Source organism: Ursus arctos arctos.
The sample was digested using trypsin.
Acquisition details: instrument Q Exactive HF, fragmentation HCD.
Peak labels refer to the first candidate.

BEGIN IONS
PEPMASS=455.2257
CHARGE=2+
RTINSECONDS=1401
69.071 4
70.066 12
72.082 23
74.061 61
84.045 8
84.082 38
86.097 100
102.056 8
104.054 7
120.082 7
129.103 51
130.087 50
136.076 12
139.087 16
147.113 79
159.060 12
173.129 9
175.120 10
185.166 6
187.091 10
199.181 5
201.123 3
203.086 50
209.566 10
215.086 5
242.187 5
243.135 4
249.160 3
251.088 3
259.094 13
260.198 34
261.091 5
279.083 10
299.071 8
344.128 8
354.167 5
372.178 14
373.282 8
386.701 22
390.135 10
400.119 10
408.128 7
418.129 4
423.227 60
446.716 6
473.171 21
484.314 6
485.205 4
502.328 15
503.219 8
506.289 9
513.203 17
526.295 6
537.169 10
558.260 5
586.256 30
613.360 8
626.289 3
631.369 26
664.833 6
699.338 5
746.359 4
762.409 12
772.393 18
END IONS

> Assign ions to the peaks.
y1 +K = 147.113; y2 +I = 260.198; y3 +I = 373.282; y4 +E = 502.328; y5 +E = 631.369; y6 +M = 762.409; b2 +M[Oxidation]M = 279.083; b3 +E = 408.128; b4 +E = 537.169; y1-H2O = 129.103; y1-NH3 = 130.087; y2-H2O = 242.187; y4-H2O = 484.314; y5-H2O = 613.360; b2-CH4SO = 215.086; b3-CH4SO = 344.128; b4-CH4SO = 473.171; b5-CH4SO = 586.256; b6-CH4SO = 699.338; a2 = 251.088; p-CH4SO^2 = 423.227; p-NH3^2 = 446.716; EEI-H2O internal = 354.167; EEI internal = 372.178; MEE internal = 390.135; MEEI internal = 503.219; Imm-E-H2O = 84.045; Imm-K-NH3 = 84.082; Imm-L/I = 86.097; Imm-E = 102.056; Imm-M = 104.054

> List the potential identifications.
M[Oxidation]MEEIIK 0.98

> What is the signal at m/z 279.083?
The peak at m/z 279.083 belongs to b2, i.e. the first 2 residues (MM), charge 1+.

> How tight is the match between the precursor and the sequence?
m/z (calc) = 455.2246; error = +2.3 ppm.